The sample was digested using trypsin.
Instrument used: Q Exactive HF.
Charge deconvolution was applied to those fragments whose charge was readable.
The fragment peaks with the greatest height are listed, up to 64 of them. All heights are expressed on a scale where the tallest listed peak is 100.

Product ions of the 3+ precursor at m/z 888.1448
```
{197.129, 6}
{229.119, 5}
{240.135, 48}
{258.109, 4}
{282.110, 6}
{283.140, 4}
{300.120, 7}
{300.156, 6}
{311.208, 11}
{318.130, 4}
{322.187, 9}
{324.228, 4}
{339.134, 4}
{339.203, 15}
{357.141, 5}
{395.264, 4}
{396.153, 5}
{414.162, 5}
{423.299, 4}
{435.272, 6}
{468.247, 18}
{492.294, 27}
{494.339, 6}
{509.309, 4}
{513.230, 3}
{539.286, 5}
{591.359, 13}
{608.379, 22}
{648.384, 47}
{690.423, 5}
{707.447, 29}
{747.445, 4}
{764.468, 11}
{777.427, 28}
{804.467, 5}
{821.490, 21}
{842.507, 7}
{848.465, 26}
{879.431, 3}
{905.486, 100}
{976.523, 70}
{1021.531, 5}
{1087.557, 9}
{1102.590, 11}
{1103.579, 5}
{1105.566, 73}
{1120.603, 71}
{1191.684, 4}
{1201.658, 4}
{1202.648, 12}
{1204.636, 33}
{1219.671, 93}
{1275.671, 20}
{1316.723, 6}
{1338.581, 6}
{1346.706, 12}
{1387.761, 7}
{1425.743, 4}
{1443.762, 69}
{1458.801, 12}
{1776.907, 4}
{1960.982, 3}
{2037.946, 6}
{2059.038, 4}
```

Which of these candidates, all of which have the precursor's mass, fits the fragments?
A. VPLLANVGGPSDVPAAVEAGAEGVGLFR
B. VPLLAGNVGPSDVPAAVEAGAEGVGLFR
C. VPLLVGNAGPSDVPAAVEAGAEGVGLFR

Best fit: A

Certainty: high, 99%
Fragment ions: 322.187 is y2; 435.272 is y3; 492.294 is y4; 591.359 is y5; 648.384 is y6; 777.427 is y7; 848.465 is y8; 905.486 is y9; 976.523 is y10; 1105.566 is y11; 1204.636 is y12; 1275.671 is y13; 1346.706 is y14; 1443.762 is y15; 197.129 is b2; 423.299 is b4; 494.339 is b5; 608.379 is b6; 707.447 is b7; 764.468 is b8; 821.490 is b9; 1120.603 is b12; 1219.671 is b13; 1316.723 is b14; 1387.761 is b15; 1458.801 is b16; 1087.557 is y11-H2O; 1425.743 is y15-H2O; 690.423 is b7-NH3; 747.445 is b8-NH3; 804.467 is b9-NH3; 1102.590 is b12-H2O; 1103.579 is b12-NH3; 1201.658 is b13-H2O; 1202.648 is b13-NH3; 229.119 is int. VE; 240.135 is int. PAA; 258.109 is int. EAG; 282.110 is int. PSD-H2O; 300.120 is int. PSD; 300.156 is int. AVE; 324.228 is int. PLL; 339.203 is int. VPAA; 357.141 is int. GPSD; 395.264 is int. PLLA; 468.247 is int. PAAVE; 509.309 is int. PLLAN; 539.286 is int. PAAVEA